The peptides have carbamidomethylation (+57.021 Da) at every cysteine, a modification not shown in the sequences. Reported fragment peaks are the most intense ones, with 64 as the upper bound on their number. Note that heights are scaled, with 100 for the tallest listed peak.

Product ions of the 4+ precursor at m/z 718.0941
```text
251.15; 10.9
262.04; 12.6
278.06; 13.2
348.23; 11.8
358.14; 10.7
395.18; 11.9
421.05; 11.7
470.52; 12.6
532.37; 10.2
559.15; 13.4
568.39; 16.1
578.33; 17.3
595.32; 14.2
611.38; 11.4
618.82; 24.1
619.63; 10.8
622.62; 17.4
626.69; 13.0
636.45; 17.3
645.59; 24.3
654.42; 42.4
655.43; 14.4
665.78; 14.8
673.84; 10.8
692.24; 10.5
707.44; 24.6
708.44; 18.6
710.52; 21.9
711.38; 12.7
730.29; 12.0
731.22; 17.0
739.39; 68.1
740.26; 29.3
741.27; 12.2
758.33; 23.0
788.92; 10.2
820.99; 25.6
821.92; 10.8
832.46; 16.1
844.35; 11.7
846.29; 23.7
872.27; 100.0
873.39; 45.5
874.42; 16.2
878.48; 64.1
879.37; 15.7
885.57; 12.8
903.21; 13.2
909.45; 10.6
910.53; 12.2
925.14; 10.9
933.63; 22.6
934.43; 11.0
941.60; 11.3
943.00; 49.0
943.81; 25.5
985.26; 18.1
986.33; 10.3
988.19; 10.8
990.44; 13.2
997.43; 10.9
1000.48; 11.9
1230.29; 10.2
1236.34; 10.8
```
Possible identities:
1. IHGISSYNIEDYGLATASMHGSGLTM(ox)K, probability 0.80
2. IHGISSYNIEDYGLATASM(ox)HGSGLTMK, probability 0.20
From protein: 2,4-diaminopentanoate dehydrogenase C-terminal domain-containing protein (HMPREF0389_01077, D6GQV1) | Protein positions: 155-181 | Organism: Filifactor alocis
Interpreted peaks for the leading candidate: 395.18 [y3], 846.29 [y8], 568.39 [y11 2+], 1236.34 [y12], 618.82 [y12 2+], 654.42 [y13 2+], 739.39 [y15 2+], 820.99 [y16 2+], 878.48 [y17 2+], 943.00 [y18 2+], 251.15 [b2], 421.05 [b4], 595.32 [b6], 758.33 [b7], 872.27 [b8], 985.26 [b9], 692.24 [y7-NH3], 730.29 [a7 or y15-H2O 2+], 873.39 [b8 iso1], 986.33 [b9 iso1]

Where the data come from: Sample: Filifactor alocis. The sample: material: cells; medium: fastidious anaerobe agar; time: 3 days; extract: tryptic digest (PreOmics iST). Protein cleavage by trypsin. Fragment spectra were generated by HCD and measured on Orbitrap Fusion. Expect fragment mass errors of up to 0.5 m/z.